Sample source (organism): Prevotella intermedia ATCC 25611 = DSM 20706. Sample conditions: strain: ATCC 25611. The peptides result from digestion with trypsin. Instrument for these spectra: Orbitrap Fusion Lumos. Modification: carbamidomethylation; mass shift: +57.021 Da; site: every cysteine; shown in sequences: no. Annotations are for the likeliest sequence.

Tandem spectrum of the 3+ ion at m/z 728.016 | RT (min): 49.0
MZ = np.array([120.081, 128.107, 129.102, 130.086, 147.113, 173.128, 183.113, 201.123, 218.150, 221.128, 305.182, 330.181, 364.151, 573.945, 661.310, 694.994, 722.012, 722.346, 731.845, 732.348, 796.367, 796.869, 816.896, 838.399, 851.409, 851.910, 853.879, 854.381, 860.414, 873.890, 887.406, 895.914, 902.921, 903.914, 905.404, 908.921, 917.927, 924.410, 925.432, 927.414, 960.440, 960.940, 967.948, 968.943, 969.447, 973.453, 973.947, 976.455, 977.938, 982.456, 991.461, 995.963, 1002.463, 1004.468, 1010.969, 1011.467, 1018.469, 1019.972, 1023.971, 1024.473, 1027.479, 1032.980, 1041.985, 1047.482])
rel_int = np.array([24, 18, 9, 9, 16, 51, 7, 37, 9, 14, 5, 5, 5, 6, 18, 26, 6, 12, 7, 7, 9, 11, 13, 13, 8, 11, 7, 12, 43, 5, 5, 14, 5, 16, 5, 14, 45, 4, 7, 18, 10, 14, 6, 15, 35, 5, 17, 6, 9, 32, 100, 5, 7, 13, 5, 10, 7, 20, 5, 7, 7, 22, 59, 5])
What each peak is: no ion series assigned
Leading candidate: unknown